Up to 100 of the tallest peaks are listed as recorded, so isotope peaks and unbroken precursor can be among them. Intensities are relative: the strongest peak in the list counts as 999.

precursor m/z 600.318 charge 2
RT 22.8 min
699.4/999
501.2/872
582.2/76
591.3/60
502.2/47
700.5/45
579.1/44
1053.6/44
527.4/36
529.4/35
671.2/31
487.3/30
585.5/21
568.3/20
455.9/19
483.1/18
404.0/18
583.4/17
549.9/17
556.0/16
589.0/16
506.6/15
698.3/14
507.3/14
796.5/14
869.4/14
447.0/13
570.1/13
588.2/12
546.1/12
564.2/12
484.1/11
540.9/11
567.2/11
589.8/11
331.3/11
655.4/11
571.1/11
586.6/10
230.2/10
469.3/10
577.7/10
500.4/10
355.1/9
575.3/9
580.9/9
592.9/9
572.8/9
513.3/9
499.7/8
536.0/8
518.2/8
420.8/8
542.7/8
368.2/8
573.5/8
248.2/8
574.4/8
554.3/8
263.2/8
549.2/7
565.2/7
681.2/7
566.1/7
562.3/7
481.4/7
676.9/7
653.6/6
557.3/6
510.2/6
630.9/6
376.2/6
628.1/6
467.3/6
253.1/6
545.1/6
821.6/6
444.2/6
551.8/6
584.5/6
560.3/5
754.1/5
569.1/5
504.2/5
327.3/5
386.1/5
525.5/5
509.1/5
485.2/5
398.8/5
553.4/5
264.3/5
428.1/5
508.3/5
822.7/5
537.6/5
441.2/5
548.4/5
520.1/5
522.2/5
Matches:
  [+229.1629]-TPTK[+42.0106]PPC[+57.0215]Q - firm
Mods: a TMT 6/10/11-plex tag on the N-terminus, acetylation on K4 and carbamidomethylation on C7; Monoisotopic mass: 1198.6219 Da; Cleavages seen: 3 of 7; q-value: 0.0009; Protein: E1A-binding protein p400 (EP400, Q96L91); Protein's organism: Homo sapiens
Explained peaks: 501.2 (y4+); 671.2 (y5+); 529.4 (b3+); 699.4 (b4+); 1053.6 (b7+); 527.4 (b7++); 591.3 (precursor-H2O++); 502.2 (y4+ M+1); 700.5 (b4+ M+1)

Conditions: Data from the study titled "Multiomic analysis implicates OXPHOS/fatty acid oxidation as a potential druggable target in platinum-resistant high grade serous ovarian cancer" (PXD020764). The biological source of the sample is Homo sapiens. Paired high grade serous ovarian cancer cell lines taken from three patients before and after acquiring platinum resistance were treated with carboplatin (8 and 24 hours) or vehicle, in biological triplicate, and profiled by multiomics to find pathways linked to resistance. These runs are the acetylome of the cell lines, multiplexed as six TMT-10plex groups, each with a pooled bridge channel. The sample: material: cells; health: high grade serous ovarian cancer; extract: acetyl-lysine peptide enrichment (acetylome); multiplexed conditions: cell line pairs (platinum-sensitive and resistant), carboplatin 8 h, 24 h or vehicle, plus bridge channel. For digestion, trypsin was used. Instrument and fragmentation method: Orbitrap Fusion, CID. Fragment masses are of low resolution, good to about 0.5 m/z.